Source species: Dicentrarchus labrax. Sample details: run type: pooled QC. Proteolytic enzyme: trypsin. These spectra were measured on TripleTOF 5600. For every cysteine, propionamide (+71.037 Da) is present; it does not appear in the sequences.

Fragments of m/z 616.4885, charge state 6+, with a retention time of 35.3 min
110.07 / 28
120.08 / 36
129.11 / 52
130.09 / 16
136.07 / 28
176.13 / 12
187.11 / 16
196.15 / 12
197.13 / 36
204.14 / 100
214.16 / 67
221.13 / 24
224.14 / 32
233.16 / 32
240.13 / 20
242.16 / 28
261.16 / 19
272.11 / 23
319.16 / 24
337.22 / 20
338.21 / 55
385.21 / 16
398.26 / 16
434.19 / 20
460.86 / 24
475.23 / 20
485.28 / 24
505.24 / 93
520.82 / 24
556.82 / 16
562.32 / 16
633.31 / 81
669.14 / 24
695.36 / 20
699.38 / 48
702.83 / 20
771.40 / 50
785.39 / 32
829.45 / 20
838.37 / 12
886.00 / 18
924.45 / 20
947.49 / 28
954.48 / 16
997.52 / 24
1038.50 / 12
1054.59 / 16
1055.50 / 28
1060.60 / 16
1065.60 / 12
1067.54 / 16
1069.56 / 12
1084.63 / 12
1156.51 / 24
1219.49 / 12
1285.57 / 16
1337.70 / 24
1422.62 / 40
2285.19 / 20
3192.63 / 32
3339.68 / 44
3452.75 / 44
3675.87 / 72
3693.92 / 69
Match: QLLFTADDRIKPCIGGVILFHETMYQKADDGK
Confidence: 0.90
Modified residues: only the fixed ones; Elemental formula: C165H261N43O49S2; Error: +4.8 ppm; Share of listed intensity explained: 45%; Bonds covered: 12 of 31; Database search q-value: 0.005; Residues the ladder does not order: Q1-L2, T5-F20, Y25-Q26, K27-A28, G31-K32
Ion assignments:
110.07 / 28 (imm(H))
120.08 / 36 (?)
129.11 / 52 (?)
130.09 / 16 (?)
136.07 / 28 (imm(Y))
176.13 / 12 (?)
187.11 / 16 (y2-NH3)
196.15 / 12 (?)
197.13 / 36 (?)
204.14 / 100 (y2)
214.16 / 67 (a2)
221.13 / 24 (?)
224.14 / 32 (b2-H2O)
233.16 / 32 (?)
240.13 / 20 (?)
242.16 / 28 (?)
261.16 / 19 (int. LF)
272.11 / 23 (int. PC)
319.16 / 24 (y3)
337.22 / 20 (?)
338.21 / 55 (b3-NH3)
385.21 / 16 (?)
398.26 / 16 (?)
434.19 / 20 (y4)
460.86 / 24 (?)
475.23 / 20 (?)
485.28 / 24 (b4-NH3)
505.24 / 93 (?)
520.82 / 24 (?)
556.82 / 16 (?)
562.32 / 16 (?)
633.31 / 81 (y6)
669.14 / 24 (?)
695.36 / 20 (?)
699.38 / 48 (?)
702.83 / 20 (y12-H2O(2+))
771.40 / 50 (b7-H2O)
785.39 / 32 (?)
829.45 / 20 (?)
838.37 / 12 (?)
886.00 / 18 (?)
924.45 / 20 (y8)
947.49 / 28 (?)
954.48 / 16 (?)
997.52 / 24 (?)
1038.50 / 12 (?)
1054.59 / 16 (b19-NH3(2+))
1055.50 / 28 (y9)
1060.60 / 16 (?)
1065.60 / 12 (?)
1067.54 / 16 (?)
1069.56 / 12 (?)
1084.63 / 12 (?)
1156.51 / 24 (y10)
1219.49 / 12 (?)
1285.57 / 16 (y11)
1337.70 / 24 (?)
1422.62 / 40 (y12)
2285.19 / 20 (?)
3192.63 / 32 (y28)
3339.68 / 44 (y29)
3452.75 / 44 (y30)
3675.87 / 72 (?)
3693.92 / 69 (?)